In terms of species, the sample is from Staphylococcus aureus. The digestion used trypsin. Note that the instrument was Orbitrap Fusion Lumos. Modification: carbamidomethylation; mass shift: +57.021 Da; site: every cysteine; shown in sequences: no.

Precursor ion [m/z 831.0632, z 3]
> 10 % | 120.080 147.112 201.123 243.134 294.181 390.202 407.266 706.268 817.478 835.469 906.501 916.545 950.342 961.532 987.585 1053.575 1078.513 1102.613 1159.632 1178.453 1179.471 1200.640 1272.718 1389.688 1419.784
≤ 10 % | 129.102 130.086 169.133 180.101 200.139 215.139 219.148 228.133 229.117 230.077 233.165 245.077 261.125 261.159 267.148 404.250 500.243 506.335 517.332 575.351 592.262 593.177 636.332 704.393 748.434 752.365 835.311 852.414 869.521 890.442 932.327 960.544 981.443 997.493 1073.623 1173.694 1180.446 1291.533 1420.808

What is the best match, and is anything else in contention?
IM[Oxidation]SDNEEDIDIFFASNQVLFK
Match probability: 0.99

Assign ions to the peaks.
120.08 -> imm F; 129.10 -> y1-H2O; 130.09 -> y1-NH3; 147.11 -> y1; 261.13 -> b2; 294.18 -> y2; 407.27 -> y3; 506.34 -> y4; 706.27 -> b6; 748.43 -> y6; 835.31 -> b7; 835.47 -> y7; 906.50 -> y8; 932.33 -> b8-H2O; 950.34 -> b8; 1053.58 -> y9; 1178.45 -> b10; 1200.64 -> y10; 1291.53 -> b11
Probably co-isolated: LEFLGDAVLELTVSR [z=2] - 243.13 -> b2; 390.20 -> b3; 575.35 -> y5; 704.39 -> y6; 817.48 -> y7; 916.55 -> y8; 987.59 -> y9; 1102.61 -> y10; 1159.63 -> y11; 1272.72 -> y12; 1419.78 -> y13